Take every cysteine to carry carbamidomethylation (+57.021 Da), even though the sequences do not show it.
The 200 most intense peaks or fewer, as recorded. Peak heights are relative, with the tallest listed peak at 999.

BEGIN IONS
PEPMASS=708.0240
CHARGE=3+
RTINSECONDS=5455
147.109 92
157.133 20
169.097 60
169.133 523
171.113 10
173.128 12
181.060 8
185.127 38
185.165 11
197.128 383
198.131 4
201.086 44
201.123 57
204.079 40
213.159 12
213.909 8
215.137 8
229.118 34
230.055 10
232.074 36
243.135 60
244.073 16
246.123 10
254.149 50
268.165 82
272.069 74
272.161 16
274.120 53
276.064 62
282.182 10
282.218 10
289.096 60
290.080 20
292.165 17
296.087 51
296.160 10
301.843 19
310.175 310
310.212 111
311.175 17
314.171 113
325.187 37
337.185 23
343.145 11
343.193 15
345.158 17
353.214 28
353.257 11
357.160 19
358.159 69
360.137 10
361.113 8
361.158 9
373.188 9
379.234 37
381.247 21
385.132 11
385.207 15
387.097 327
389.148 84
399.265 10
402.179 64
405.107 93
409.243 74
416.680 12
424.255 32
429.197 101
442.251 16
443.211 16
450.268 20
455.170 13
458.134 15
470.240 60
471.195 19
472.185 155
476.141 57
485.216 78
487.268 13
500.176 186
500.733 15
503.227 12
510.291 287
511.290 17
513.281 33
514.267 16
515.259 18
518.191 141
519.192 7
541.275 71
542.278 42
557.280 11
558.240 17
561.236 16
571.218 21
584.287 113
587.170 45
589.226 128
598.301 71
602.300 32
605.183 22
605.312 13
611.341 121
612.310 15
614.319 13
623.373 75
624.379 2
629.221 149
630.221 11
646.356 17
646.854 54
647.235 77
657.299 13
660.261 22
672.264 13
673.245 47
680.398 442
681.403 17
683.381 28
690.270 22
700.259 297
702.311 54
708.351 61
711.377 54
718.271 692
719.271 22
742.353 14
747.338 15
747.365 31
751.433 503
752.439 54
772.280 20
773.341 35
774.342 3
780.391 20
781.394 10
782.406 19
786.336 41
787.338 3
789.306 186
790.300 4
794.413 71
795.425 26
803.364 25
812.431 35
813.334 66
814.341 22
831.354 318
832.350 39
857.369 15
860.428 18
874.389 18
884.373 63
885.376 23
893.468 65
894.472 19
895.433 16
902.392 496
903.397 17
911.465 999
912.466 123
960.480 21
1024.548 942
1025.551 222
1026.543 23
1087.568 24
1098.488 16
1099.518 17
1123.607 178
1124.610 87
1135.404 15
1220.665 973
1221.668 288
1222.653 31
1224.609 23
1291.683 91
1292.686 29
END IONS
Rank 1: ECDLEAIAPVLCAGITVYK
Chance of being right: 99%
Modified residues: only the fixed ones
Precursor mass error: +0.7 ppm
Share of listed intensity explained: 79%
Backbone bonds with an ion: 16 of 18
Protein's organism: Sordaria macrospora
Measured neutral mass: 2121.050 Da
Fragment assignments:
mz,ion
157.133,internal AI-CO
169.097,internal AP
169.133,internal PV-CO
171.113,internal GI
173.128,internal TV-CO
185.127,internal AI
185.165,internal VL-CO
197.128,internal PV
198.131,internal PV iso1
201.086,internal EA
201.123,internal TV
204.079,internal CA-CO
213.159,internal VL
215.137,internal IT
229.118,internal DL
232.074,internal CA
243.135,internal LE
254.149,internal GIT-H2O
268.165,internal APV
272.069,b2-H2O
272.161,internal GIT
274.120,internal LC
276.064,internal CD
282.182,internal IAP
289.096,internal CAG
290.080,b2
292.165,y2-H2O
296.160,internal LEA-H2O
310.175,y2
310.212,internal PVL
311.175,y2 iso1
314.171,internal LEA
345.158,internal LCA
358.159,internal DLE
373.188,internal VLC
381.247,internal IAPV
385.207,internal EAIA
387.097,b3-H2O
389.148,internal CDL
402.179,internal LCAG
405.107,b3
409.243,y3
429.197,internal DLEA
470.240,internal PVLC
500.176,b4-H2O
510.291,y4
511.290,y4 iso1
518.191,b4
519.192,b4 iso1
541.275,internal PVLCA
542.278,internal PVLCA iso1
598.301,internal PVLCAG
623.373,y5
624.379,y5 iso1
629.221,b5-H2O
630.221,b5-H2O iso1
646.356,y12(2+)
647.235,b5
680.398,y6
681.403,y6 iso1
690.270,a6
700.259,b6-H2O
718.271,b6
719.271,b6 iso1
751.433,y7
752.439,y7 iso1
803.364,a7
831.354,b7
832.350,b7 iso1
884.373,b8-H2O
885.376,b8-H2O iso1
902.392,b8
903.397,b8 iso1
911.465,y8
912.466,y8 iso1
1024.548,y9
1025.551,y9 iso1
1123.607,y10
1124.610,y10 iso1
1220.665,y11
1221.668,y11 iso1

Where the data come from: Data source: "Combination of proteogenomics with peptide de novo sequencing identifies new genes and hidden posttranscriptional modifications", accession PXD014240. The sample derives from Sordaria macrospora. Conditions of this sample: strain: R19027 (wild type); genotype: wild type; genome: PRJNA391581; material: mycelium; time: 7 days; medium: BMM liquid medium; method: trypsin digestion, pH 8. Proteins were digested with trypsin.